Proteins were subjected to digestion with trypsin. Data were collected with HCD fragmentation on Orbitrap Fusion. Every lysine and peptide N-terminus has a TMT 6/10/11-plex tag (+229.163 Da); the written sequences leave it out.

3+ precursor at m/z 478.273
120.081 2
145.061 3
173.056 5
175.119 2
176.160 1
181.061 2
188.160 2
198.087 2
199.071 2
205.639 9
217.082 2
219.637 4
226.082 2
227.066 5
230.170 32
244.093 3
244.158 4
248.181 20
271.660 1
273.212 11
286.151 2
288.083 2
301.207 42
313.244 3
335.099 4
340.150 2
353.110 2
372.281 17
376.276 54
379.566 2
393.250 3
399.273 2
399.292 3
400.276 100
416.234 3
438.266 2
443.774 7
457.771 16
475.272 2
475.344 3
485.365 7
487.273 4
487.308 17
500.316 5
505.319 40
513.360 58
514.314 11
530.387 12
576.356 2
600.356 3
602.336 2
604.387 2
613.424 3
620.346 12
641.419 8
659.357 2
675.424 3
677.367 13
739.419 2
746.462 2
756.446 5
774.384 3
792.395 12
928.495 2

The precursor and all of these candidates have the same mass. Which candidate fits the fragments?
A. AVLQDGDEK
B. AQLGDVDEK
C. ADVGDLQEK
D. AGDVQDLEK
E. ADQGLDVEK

A, i.e. AVLQDGDEK.

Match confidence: 99%
Ions assigned:
400.276  b2
513.360  b3
376.276  y1
301.207  b1
505.319  y2
230.170  whole tag
372.281  a2
487.308  y2-H2O
677.367  y4
620.346  y3
792.395  y5
273.212  a1
641.419  b4
485.365  a3
173.056  int(DG)
756.446  b5
244.158  y2-H2O++
244.093  int(QD)
774.384  y5-H2O
145.061  int(DG-CO)
613.424  a4
739.419  b5-NH3
659.357  y4-H2O
288.083  int(DGD)
928.495  b7
602.336  y3-H2O